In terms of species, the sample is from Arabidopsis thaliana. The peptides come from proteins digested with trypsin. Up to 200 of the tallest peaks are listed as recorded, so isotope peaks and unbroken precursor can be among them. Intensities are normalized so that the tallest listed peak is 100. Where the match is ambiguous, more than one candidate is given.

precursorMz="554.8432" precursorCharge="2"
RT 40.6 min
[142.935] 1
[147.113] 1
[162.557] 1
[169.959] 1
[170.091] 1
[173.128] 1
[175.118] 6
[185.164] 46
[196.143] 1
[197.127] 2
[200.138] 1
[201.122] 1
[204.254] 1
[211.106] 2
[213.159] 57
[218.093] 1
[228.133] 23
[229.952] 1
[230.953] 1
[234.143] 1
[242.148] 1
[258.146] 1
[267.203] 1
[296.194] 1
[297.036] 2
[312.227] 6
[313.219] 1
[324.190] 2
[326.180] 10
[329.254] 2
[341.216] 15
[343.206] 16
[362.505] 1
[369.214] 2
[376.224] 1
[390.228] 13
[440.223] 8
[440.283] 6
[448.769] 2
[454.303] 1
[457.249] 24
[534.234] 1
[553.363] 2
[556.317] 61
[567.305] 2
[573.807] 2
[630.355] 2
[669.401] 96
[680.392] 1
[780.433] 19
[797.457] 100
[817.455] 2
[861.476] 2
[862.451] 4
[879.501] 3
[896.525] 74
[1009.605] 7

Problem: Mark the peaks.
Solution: 175.118 = y1 | 343.206 = y3 | 457.249 = y4 | 669.401 = y6 | 797.457 = y7 | 896.525 = y8 | 448.769 = y8^2 | 1009.605 = y9 | 213.159 = b2 | 312.227 = b3 | 440.283 = b4 | 326.180 = y3-NH3 | 440.223 = y4-NH3 | 780.433 = y7-NH3 | 879.501 = y8-NH3 | 185.164 = a2 | 200.138 = int VQ-CO | 228.133 = int VQ | 242.148 = int QI | 341.216 = int LVQ | 454.303 = int LVQI

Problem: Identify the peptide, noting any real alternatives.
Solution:
- VLVQIVNPAR: almost certain

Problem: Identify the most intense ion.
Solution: mz=797.457; ion=y7; description=the last 7 residues (QIVNPAR), charge 1+

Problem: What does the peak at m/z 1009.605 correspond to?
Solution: m/z 1009.605 corresponds to y9, i.e. the last 9 residues (LVQIVNPAR), charge 1+.

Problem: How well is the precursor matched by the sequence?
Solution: Referenced to the computed m/z of 554.8455, the error is -4.1 ppm.